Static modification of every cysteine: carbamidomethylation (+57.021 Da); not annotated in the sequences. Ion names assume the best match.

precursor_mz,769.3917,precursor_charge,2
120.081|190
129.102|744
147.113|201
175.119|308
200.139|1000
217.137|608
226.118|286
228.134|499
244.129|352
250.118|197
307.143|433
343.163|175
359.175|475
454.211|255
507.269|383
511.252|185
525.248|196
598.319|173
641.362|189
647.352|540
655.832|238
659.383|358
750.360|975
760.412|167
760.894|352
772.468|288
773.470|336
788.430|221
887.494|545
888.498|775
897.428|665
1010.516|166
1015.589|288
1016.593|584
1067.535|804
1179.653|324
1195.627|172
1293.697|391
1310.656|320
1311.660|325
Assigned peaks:
* 120.08 = immonium F
* 129.10 = y1-H2O
* 147.11 = y1
* 200.14 = a2
* 226.12 = int(PQ)
* 228.13 = b2
* 244.13 = int(DK)
* 307.14 = y2
* 343.16 = b3
* 454.21 = y3
* 507.27 = b9^2+
* 511.25 = b5-NH3
* 525.25 = y4
* 598.32 = y10^2+
* 641.36 = b6
* 655.83 = y11^2+
* 750.36 = y6
* 788.43 = b7
* 897.43 = y7
* 1010.52 = y8
* 1067.54 = y9
* 1195.63 = y10
* 1310.66 = y11
* 1311.66 = y11 13C
Interpretation: NIDKGIFPQAFCK
ID confidence: 99%
Mods: only the fixed ones
Theoretical neutral mass: 1536.7759 Da
Matched intensity: 58%
Bonds covered: 10 of 12
Precursor neutral mass: 1536.769 Da
Likely interfering peptide: MINYKDLGLVNTR [z=2] - y1 175.12, b3 359.18, y6 659.38, y7 772.47, y8 887.49, y9 1015.59

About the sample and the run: Proteins were cut into peptides with trypsin. Run on Orbitrap Exploris 480, fragmented with HCD.